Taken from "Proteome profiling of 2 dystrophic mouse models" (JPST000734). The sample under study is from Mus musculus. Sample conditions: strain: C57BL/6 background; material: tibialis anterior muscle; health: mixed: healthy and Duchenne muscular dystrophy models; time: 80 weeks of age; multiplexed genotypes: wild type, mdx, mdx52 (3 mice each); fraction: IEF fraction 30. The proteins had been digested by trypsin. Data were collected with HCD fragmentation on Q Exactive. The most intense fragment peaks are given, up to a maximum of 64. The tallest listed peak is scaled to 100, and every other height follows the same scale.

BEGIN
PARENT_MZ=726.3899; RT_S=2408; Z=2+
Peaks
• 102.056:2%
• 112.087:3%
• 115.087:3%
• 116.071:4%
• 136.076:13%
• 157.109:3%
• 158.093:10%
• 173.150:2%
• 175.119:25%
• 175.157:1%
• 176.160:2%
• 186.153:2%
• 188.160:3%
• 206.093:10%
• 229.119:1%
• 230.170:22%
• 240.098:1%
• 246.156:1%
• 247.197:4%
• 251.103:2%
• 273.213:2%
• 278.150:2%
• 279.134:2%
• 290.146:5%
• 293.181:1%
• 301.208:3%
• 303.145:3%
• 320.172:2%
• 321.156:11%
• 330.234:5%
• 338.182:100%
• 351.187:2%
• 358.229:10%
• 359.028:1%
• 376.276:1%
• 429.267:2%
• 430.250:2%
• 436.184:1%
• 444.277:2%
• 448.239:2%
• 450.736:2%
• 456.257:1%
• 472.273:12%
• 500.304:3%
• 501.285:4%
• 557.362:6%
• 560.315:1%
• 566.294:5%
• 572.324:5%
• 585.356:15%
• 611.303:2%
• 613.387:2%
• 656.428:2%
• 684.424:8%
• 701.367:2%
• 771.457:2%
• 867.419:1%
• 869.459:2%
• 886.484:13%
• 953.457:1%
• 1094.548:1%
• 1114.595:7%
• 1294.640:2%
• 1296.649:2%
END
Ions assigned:
| m/z | ion |
|---|---|
| 175.119 | y(1) +R |
| 338.182 | y(2) +Y |
| 566.294 | y(4) +LD |
| 301.208 | b(1) +(+229.16)-A |
| 429.267 | b(2) +Q |
| 500.304 | b(3) +A |
| 613.387 | b(4) +L |
| 684.424 | b(5) +A |
| 771.457 | b(6) +S |
| 886.484 | b(7) +D |
| 1114.595 | b(9) +LD |
| 157.109 | y(1)-H2O |
| 158.093 | y(1)-NH3 |
| 320.172 | y(2)-H2O |
| 321.156 | y(2)-NH3 |
| 436.184 | y(3)-NH3 |
| 869.459 | b(7)-NH3 |
| 273.213 | a(1) |
| 656.428 | a(5) |
| 229.119 | int. DL |
| 112.087 | imm R-NH3 |
| 136.076 | imm Y |
| 230.170 | intact tag |
Sequences that fit:
1. (+229.16)-AQALASDLDYR, probability 99%
Chemical formula: C60[13C]4H103N16[15N]O21
Backbone bonds with an ion: 9 of 10
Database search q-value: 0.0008
From protein: Nebulin-related-anchoring protein (Nrap, Q80XB4)
Position in protein: 640-650
Order taken from the database: L8-D9